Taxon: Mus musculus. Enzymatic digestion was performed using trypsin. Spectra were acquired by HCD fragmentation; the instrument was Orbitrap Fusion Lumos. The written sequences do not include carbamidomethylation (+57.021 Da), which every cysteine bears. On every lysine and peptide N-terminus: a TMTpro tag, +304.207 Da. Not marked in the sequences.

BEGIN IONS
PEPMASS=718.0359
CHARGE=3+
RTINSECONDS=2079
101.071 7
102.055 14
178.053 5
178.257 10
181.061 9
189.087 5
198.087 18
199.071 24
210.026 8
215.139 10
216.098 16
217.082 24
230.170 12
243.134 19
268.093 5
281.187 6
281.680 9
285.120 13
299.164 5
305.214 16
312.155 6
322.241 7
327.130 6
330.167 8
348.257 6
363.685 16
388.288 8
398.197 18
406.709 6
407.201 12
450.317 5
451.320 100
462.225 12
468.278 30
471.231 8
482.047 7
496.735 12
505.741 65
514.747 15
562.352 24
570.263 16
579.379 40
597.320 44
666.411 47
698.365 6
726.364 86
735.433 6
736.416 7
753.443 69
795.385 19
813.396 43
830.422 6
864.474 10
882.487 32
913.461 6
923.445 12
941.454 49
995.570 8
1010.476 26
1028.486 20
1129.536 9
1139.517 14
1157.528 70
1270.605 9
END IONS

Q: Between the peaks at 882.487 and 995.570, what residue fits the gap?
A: The spacing comes out at 113.083. That corresponds to leucine or isoleucine (L/I), residue mass 113.084.

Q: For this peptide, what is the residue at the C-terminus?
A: The residue is lysine (K).

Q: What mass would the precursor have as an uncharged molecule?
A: 2151.086 Da = 3 × (m/z − 1.00728).

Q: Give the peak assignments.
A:
| m/z | ion |
|---|---|
| 451.320 | y1 +K |
| 579.379 | y2 +Q |
| 666.411 | y3 +S |
| 753.443 | y4 +S |
| 882.487 | y5 +E |
| 995.570 | y6 +L |
| 468.278 | b1 +Y |
| 597.320 | b2 +E |
| 726.364 | b3 +E |
| 813.396 | b4 +S |
| 941.454 | b5 +Q |
| 1028.486 | b6 +S |
| 1157.528 | b7 +E |
| 1270.605 | b8 +L |
| 562.352 | y2-NH3 |
| 281.680 | y2-NH3++ |
| 735.433 | y4-H2O |
| 736.416 | y4-NH3 |
| 864.474 | y5-H2O |
| 795.385 | b4-H2O |
| 923.445 | b5-H2O |
| 1010.476 | b6-H2O |
| 1139.517 | b7-H2O |
| 698.365 | a3 |
| 913.461 | a5 |
| 1129.536 | a7 |
| 189.087 | int. ES-CO |
| 198.087 | int. SQ-H2O |
| 199.071 | int. ES-H2O |
| 215.139 | int. EL-CO |
| 216.098 | int. SQ |
| 217.082 | int. ES |
| 243.134 | int. EL |
| 312.155 | int. SEL-H2O |
| 330.167 | int. SEL |
| 101.071 | imm Q |
| 102.055 | imm E |
| 305.214 | tag ion |

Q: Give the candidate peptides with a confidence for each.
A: YEESQSELESSQK
Estimated probability: 0.99

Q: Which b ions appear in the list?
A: b1, b2, b3, b4, b5, b6, b7 and b8.

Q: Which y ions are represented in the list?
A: y1, y2, y3, y4, y5 and y6.

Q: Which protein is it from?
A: Myosin-6 (Myh6, Q02566), residues 1462 to 1474 (shared; other genes: 1).

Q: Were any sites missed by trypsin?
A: No site was missed.